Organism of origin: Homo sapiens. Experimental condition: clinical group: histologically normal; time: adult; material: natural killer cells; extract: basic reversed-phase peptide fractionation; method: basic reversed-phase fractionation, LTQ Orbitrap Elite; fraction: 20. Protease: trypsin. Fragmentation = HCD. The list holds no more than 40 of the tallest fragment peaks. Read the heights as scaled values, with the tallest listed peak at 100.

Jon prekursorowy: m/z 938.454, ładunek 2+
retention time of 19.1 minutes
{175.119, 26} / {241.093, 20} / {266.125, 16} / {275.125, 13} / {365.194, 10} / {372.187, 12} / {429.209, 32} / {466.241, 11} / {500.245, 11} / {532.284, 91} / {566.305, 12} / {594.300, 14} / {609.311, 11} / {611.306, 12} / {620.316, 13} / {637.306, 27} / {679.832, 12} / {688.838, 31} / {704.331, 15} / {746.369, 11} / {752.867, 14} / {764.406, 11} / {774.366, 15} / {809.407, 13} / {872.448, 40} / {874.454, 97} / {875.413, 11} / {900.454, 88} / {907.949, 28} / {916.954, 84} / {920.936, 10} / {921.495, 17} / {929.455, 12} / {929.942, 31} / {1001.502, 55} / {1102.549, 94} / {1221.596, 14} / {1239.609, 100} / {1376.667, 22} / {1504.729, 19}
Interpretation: [Carbamyl]-SQLGAHHTTPVGDGAAGTR
Certainty: 0.99
Lower-ranked matches: none in contention
Mods: carbamylation on the N-terminus
Calculated monoisotopic mass: 1874.8983 Da
Share of listed intensity explained: 70%
Protein match: Transmembrane protein 41B (TMEM41B, Q5BJD5)
Protein positions: 10-28
Organism: Homo sapiens
Residues the ladder does not order: S1-Q2, P10-V11, G12-D13, G14-T18
Marked peaks:
y1	175.12
b2-H2O	241.09
int GAH	266.13
int HH	275.13
b3	372.19
b4	429.21
b5	500.25
y6	532.28
a6	609.31
y13-H2O++	611.31
b6	637.31
y14-H2O++	679.83
y14++	688.84
y8	704.33
a7	746.37
y16++	752.87
b7	774.37
y17++	809.41
b8	875.41
y10	900.45
precursor-H2O++	929.46
precursor-NH3++	929.94
y11	1001.50
y12	1102.55
y13-H2O	1221.60
y13	1239.61
y14	1376.67
y16	1504.73